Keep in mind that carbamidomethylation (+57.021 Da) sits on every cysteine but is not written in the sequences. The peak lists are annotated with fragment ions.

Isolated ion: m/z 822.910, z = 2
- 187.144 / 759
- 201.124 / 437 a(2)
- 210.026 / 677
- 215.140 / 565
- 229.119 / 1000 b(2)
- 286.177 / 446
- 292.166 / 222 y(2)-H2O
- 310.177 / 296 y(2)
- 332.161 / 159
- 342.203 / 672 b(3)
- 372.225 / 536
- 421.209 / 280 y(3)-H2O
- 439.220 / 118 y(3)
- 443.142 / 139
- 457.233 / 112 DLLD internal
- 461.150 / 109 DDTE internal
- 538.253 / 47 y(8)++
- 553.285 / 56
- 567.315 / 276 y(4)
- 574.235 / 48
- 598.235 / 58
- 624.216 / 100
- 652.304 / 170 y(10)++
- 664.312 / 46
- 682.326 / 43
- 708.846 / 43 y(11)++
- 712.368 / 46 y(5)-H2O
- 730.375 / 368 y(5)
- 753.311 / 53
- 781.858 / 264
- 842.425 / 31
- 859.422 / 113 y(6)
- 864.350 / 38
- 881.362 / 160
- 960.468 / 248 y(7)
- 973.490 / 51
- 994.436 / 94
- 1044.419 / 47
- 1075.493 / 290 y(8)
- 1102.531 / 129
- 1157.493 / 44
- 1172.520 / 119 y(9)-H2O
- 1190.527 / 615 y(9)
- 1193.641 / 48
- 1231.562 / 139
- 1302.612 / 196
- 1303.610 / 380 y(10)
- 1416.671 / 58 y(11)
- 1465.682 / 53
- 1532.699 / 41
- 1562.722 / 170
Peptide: IDLLDDTEYKEYK 0.90
Modifications: none
Monoisotopic mass: 1643.7930 Da
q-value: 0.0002
Precursor neutral mass: 1643.805 Da
Cleavage: one end was not made by the enzyme

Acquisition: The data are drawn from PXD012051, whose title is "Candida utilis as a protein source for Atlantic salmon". The specimen is from Salmo salar. The sample: material: blood plasma. Enzyme: trypsin. Instrument | Q Exactive.